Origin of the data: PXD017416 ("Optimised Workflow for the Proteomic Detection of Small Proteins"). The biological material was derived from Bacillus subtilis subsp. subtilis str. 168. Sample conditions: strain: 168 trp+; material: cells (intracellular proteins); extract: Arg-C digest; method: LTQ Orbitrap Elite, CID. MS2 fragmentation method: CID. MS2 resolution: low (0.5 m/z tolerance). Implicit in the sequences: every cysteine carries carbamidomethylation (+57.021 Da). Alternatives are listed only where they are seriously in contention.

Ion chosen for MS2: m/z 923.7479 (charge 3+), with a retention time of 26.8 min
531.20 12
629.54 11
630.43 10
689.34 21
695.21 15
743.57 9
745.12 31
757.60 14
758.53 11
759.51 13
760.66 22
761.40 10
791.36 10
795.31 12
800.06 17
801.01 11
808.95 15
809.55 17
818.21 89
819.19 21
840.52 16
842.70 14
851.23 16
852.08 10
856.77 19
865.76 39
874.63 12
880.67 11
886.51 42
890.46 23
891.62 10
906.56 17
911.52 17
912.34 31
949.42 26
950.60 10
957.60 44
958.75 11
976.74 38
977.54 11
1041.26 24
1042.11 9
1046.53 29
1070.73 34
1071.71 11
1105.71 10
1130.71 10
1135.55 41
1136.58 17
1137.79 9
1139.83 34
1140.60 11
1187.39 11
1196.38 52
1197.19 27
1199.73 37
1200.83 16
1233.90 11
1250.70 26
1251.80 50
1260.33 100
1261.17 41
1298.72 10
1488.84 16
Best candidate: IHKIGETHEGASQMDWMEQEQER
P(correct): 99%
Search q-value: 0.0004; Source protein: Elongation factor G (fusA, P80868); Protein's organism: Bacillus subtilis; Neutral mass: 2768.222 Da; Order taken from the database: G5-E6, T7-Q13, Q19-Q21
Identified fragments:
y5: 689.34
y7: 949.42
y8: 1135.55
y9: 1250.70
y17^2: 1046.53
y19^2: 1139.83
y20^2: 1196.38
y21^2: 1260.33
y21^3: 840.52
y22^3: 886.51
b13^2: 695.21
b14^2: 760.66
b17^2: 976.74
b18^2: 1041.26
b21^2: 1233.90
b22^3: 865.76
b7-18: 761.40
b15-18^2: 808.95
y6 or b15^2: 818.21
y7 M+1: 950.60
y8 M+1: 1136.58